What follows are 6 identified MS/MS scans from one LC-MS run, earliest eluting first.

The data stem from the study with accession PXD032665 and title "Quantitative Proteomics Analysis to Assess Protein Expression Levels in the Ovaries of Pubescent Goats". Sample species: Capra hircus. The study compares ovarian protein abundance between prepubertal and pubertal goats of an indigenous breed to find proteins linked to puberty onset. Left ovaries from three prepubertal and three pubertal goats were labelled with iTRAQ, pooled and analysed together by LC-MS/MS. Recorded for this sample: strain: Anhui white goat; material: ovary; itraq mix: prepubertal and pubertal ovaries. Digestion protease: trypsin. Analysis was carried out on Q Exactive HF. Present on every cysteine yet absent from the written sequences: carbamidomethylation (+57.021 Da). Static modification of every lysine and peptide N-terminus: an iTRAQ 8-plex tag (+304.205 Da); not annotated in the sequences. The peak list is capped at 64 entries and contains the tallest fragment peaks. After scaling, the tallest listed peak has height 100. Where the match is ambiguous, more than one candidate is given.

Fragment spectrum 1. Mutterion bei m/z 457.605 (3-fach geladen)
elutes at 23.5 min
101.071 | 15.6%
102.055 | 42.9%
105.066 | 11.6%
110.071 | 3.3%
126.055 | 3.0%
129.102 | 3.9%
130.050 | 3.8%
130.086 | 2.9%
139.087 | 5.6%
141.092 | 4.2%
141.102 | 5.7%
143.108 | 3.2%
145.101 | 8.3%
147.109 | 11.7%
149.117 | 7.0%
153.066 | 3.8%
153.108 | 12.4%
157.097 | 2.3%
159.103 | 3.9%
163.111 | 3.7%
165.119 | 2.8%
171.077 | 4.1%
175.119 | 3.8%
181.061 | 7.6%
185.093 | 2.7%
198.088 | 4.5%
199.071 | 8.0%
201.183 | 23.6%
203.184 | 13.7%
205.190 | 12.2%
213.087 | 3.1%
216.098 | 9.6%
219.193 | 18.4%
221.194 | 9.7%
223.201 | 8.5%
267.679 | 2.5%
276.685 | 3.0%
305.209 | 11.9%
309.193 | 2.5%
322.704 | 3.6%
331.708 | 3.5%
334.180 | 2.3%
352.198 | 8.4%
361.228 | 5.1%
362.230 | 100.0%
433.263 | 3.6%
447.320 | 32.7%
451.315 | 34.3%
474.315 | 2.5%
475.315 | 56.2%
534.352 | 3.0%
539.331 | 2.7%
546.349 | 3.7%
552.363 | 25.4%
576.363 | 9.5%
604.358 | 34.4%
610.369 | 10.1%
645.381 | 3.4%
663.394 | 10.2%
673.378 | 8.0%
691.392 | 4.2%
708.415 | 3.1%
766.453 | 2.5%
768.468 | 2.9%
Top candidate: GLESQTK, 0.99
Stretches of unproven order: none
Explained peaks: imm. Q at 101.071; imm. E at 102.055; internal-SQ-H2O at 198.088; internal-SQ at 216.098; y2-H2O++ at 267.679; y2++ at 276.685; tag ion at 305.209; y3-H2O++ at 331.708; b1 at 362.230; a2 at 447.320; y1 at 451.315; b2 at 475.315; y2-H2O at 534.352; y2 at 552.363; a3 at 576.363; b3 at 604.358; y3-NH3 at 663.394; b4-H2O at 673.378; b4 at 691.392

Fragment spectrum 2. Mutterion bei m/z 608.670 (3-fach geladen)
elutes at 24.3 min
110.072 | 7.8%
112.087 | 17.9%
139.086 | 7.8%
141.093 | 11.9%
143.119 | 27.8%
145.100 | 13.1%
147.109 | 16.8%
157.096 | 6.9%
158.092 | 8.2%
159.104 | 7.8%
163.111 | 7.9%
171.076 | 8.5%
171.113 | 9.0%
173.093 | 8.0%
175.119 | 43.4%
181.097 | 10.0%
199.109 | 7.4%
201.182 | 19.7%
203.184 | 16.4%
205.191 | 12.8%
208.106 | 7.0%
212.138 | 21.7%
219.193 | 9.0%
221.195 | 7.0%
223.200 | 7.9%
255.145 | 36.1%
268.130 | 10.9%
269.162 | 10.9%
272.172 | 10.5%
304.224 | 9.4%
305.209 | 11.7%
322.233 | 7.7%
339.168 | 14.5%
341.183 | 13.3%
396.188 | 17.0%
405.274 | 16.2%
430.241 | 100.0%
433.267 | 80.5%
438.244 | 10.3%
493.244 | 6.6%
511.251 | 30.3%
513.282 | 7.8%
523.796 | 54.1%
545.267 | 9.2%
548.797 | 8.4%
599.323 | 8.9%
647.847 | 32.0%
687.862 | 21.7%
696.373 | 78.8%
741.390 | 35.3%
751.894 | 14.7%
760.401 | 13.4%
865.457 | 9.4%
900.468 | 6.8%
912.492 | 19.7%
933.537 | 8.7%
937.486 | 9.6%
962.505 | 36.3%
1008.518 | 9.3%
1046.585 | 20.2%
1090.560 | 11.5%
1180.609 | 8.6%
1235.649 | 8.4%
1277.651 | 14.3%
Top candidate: QPPTAAGRPVDASPR, 0.99
Stretches of unproven order: A6-R8, P9-V10, A12-S13
Explained peaks: imm. R-NH3 at 112.087; y1-NH3 at 158.092; internal-PT-CO at 171.113; internal-TA at 173.093; y1 at 175.119; internal-PT-H2O at 181.097; internal-PT at 199.109; y2-NH3 at 255.145; y2 at 272.172; internal-PTAA at 341.183; a1 at 405.274; y4 at 430.241; b1 at 433.267; y10++ at 513.282; y5 at 545.267; y11++ at 548.797; y12++ at 599.323; y13++ at 647.847; y14-NH3++ at 687.862; y14++ at 696.373; y7 at 741.390; y9-NH3 at 937.486; y10-NH3 at 1008.518; y12-NH3 at 1180.609; y13-NH3 at 1277.651

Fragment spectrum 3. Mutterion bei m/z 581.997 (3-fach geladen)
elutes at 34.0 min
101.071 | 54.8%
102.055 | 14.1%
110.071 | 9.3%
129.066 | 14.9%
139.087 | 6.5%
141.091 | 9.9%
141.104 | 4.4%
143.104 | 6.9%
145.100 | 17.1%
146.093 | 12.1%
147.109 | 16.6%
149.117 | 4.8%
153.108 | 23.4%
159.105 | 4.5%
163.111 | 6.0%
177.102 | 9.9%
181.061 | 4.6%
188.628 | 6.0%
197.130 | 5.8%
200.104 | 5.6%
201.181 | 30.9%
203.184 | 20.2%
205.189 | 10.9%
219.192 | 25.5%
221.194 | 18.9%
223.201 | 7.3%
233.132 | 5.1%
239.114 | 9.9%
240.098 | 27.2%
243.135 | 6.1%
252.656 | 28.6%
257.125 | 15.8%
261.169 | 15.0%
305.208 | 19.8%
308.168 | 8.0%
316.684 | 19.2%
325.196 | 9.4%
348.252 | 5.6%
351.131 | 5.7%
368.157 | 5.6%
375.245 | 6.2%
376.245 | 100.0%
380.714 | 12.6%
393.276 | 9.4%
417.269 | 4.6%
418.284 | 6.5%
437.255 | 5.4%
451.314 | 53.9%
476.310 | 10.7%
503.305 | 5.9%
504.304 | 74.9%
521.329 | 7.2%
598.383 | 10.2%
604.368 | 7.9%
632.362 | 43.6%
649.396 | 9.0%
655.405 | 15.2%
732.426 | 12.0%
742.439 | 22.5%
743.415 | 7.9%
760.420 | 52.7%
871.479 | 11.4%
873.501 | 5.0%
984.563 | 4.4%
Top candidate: AQQQLESGFK, 0.99
Stretches of unproven order: none
Explained peaks: imm. Q at 101.071; imm. E at 102.055; internal-LE at 243.135; internal-QQ at 257.125; tag ion at 305.208; a1 at 348.252; b1 at 376.245; y1 at 451.314; a2 at 476.310; b2 at 504.304; y2 at 598.383; a3 at 604.368; b3 at 632.362; y3 at 655.405; a4 at 732.426; y4 at 742.439; b4 at 760.420; y5 at 871.479; b5 at 873.501; y6 at 984.563

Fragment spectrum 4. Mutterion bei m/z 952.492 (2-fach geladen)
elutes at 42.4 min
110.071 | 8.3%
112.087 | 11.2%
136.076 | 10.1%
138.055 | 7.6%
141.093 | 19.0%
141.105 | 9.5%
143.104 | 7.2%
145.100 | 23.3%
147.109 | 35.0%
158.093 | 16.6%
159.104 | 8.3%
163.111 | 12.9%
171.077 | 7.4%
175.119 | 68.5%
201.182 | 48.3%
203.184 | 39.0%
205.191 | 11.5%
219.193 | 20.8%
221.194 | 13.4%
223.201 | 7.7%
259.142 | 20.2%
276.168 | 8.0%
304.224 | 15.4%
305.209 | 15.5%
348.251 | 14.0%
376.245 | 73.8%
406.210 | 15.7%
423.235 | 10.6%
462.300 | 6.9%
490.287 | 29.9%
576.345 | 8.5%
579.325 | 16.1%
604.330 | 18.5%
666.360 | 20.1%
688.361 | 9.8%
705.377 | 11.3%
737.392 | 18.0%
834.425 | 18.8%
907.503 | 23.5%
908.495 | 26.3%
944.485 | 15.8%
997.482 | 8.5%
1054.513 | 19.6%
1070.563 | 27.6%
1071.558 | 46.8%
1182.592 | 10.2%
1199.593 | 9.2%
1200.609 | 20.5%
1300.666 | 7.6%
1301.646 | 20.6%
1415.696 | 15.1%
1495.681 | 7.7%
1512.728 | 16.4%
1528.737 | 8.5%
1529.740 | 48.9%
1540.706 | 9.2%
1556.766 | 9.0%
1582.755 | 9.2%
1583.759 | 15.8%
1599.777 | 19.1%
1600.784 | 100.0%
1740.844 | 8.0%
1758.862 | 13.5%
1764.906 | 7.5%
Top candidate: ANNTEYGLASGVFTR, 0.99
Stretches of unproven order: G11-V12
Explained peaks: imm. R-NH3 at 112.087; imm. Y at 136.076; y1-NH3 at 158.093; y1 at 175.119; y2-NH3 at 259.142; y2 at 276.168; a1 at 348.251; b1 at 376.245; y3-NH3 at 406.210; y3 at 423.235; a2 at 462.300; b2 at 490.287; a3 at 576.345; y5 at 579.325; b3 at 604.330; y6 at 666.360; b4-NH3 at 688.361; b4 at 705.377; y7 at 737.392; b5 at 834.425; y9 at 907.503; b6 at 997.482; b7 at 1054.513; y10 at 1070.563; y11-NH3 at 1182.592; y11 at 1199.593; y12 at 1300.666; y14 at 1528.737

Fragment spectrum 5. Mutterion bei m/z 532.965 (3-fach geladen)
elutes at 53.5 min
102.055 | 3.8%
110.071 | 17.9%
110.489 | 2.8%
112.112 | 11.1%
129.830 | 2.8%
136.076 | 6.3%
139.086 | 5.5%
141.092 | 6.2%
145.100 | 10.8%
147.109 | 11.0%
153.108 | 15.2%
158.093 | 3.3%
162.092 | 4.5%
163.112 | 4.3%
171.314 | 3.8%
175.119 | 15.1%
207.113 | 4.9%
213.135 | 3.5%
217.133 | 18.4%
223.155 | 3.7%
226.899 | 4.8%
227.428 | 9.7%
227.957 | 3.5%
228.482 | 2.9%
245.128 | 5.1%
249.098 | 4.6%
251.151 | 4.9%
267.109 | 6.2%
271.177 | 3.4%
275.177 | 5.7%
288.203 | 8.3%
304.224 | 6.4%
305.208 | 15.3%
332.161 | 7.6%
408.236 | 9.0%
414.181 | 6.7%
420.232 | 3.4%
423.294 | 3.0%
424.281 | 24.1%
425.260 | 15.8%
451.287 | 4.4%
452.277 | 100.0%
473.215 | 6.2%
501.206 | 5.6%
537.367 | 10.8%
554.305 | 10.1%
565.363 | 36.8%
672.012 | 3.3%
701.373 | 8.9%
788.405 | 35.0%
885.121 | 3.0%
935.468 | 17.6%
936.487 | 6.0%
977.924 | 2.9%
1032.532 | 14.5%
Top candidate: FLPFSFEHIR, 0.99
Stretches of unproven order: none
Explained peaks: imm. E at 102.055; imm. H at 110.071; y1-NH3 at 158.093; y1 at 175.119; y3++ at 213.135; internal-PF-CO at 217.133; internal-HI-CO at 223.155; internal-PF at 245.128; internal-EH-H2O at 249.098; internal-HI at 251.151; internal-EH at 267.109; y2-NH3 at 271.177; y2 at 288.203; internal-PFS at 332.161; y3-NH3 at 408.236; internal-FEH at 414.181; a1 at 424.281; y3 at 425.260; b1 at 452.277; internal-SFEH at 501.206; a2 at 537.367; y4 at 554.305; b2 at 565.363; y5 at 701.373; y6 at 788.405; y7 at 935.468; y8 at 1032.532

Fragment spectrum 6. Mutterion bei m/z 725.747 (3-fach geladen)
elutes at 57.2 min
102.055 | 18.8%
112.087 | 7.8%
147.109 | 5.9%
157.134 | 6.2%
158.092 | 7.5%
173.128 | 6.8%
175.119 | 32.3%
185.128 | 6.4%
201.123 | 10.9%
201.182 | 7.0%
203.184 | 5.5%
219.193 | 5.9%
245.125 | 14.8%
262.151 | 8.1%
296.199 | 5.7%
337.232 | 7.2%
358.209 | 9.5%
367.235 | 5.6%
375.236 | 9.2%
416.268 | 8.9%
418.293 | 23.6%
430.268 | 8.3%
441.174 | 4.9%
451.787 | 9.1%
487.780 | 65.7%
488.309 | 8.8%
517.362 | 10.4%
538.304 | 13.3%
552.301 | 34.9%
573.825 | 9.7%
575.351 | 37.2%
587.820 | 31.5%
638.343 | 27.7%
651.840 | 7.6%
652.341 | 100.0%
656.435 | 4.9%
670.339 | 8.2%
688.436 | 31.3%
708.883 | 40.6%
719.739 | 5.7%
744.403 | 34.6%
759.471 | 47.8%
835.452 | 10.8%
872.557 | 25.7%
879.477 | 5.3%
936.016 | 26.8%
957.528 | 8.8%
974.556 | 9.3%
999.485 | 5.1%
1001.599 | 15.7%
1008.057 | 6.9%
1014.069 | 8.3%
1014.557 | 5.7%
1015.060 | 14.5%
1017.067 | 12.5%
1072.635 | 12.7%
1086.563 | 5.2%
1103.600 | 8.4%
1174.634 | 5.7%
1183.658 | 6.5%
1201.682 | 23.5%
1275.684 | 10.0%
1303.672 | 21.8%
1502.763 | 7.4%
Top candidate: LVRGEDEAELALSLLSR, 0.99
Stretches of unproven order: G4-E5, S13-L14
Explained peaks: imm. E at 102.055; imm. R-NH3 at 112.087; internal-LA-CO at 157.134; y1-NH3 at 158.092; internal-LS-CO at 173.128; y1 at 175.119; internal-LA at 185.128; internal-LS at 201.123; y2-NH3 at 245.125; y2 at 262.151; b3++ at 337.232; y3-NH3 at 358.209; y3 at 375.236; b1 at 418.293; b5++ at 430.268; b6++ at 487.780; b2 at 517.362; b7++ at 552.301; y5 at 575.351; b8++ at 587.820; b9++ at 652.341; b3-NH3 at 656.435; y6 at 688.436; b10++ at 708.883; p-H2O+++ at 719.739; b11++ at 744.403; y7 at 759.471; b13-H2O++ at 835.452; y8 at 872.557; y16++ at 879.477; b6 at 974.556; y9 at 1001.599; y10 at 1072.635; b7-NH3 at 1086.563; b7 at 1103.600; b8 at 1174.634; y11-H2O at 1183.658; y11 at 1201.682; a9 at 1275.684; b9 at 1303.672; y14 at 1502.763